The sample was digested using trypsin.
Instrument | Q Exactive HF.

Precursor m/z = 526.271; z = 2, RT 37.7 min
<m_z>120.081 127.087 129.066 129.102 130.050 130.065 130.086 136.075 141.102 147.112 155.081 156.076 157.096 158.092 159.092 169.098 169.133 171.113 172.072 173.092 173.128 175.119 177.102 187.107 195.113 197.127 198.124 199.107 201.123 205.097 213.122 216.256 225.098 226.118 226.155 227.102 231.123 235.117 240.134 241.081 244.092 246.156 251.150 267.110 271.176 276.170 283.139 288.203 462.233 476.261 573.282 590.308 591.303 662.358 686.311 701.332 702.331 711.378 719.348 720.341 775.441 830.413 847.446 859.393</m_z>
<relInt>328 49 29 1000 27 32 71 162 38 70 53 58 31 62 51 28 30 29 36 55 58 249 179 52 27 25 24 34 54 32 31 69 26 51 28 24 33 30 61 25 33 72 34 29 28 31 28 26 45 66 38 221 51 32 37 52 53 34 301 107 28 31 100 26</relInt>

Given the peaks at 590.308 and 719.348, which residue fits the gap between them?
For a gap of 129.040, the match is glutamate (E), with residue mass 129.043.

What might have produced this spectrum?
GFKENGMIR
P(correct): 99%

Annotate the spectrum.
120.081 imm F, 158.092 y1-NH3, 175.119 y1, 177.102 a2, 205.097 b2, 271.176 y2-NH3, 288.203 y2, 462.233 b4, 476.261 y4, 573.282 y5-NH3, 590.308 y5, 701.332 y6-H2O, 702.331 y6-NH3, 719.348 y6, 830.413 y7-NH3, 847.446 y7

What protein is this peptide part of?
Putative 60S ribosomal protein L21 (IFM46972_02043, A0A8H3RJM7, Aspergillus udagawae), residues 18 to 26; the same sequence is also encoded elsewhere (other genes: 1).

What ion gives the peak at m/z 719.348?
m/z 719.348 is labelled y6, which refers to the last 6 residues (ENGMIR), charge 1+.

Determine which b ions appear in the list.
b2 and b4.